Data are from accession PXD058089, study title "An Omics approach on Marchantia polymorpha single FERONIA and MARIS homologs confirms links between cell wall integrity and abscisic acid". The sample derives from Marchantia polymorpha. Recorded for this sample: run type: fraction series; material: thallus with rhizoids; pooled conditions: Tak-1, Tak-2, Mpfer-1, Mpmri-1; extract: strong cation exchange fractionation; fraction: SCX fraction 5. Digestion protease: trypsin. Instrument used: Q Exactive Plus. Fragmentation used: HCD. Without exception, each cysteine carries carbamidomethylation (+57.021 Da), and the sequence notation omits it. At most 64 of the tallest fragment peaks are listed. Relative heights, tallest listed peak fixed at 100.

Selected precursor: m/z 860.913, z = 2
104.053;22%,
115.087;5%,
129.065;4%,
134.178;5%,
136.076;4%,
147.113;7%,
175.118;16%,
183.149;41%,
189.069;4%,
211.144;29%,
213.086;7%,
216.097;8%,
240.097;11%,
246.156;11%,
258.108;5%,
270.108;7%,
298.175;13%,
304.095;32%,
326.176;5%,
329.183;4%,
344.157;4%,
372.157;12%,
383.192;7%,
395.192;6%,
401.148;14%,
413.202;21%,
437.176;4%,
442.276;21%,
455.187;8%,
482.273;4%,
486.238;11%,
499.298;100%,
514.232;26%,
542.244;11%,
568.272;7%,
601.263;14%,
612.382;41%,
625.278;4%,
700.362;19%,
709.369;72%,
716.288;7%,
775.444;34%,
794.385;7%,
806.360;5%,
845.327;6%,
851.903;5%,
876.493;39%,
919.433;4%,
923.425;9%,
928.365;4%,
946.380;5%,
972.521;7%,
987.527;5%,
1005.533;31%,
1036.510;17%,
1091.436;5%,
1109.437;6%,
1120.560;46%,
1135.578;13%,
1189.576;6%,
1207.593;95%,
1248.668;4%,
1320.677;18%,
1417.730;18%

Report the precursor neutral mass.
Neutral mass: 1719.811 Da; formula: (m/z − 1.00728) × 2.

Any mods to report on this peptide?
No modification to report.

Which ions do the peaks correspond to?
y1 +R = 175.118, y2 +A = 246.156, y4 +PV = 442.276, y5 +G = 499.298, y6 +I = 612.382, y7 +Y = 775.444, y8 +T = 876.493, y9 +E = 1005.533, y10 +D = 1120.560, y11 +S = 1207.593, y12 +L = 1320.677, y13 +P = 1417.730, y13^2 = 709.369, b2 +MG = 189.069, b3 +D = 304.095, b4 +P = 401.148, b5 +L = 514.232, b6 +S = 601.263, b7 +D = 716.288, b8 +E = 845.327, b9 +T = 946.380, b10 +Y = 1109.437, y5-NH3 = 482.273, y9-H2O = 987.527, y11-H2O = 1189.576, y13-H2O^2 = 700.362, b9-H2O = 928.365, b10-H2O = 1091.436, a5 = 486.238, p-H2O^2 = 851.903, internal PL-CO = 183.149, internal PL = 211.144, internal DP = 213.086, internal GDP = 270.108, internal PLS = 298.175, internal GDPL = 383.192, internal DPLS = 413.202, internal PLSDE = 542.244, immonium M = 104.053, immonium Y = 136.076

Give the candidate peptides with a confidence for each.
MGDPLSDETYIGPVAR
Estimated probability: 0.99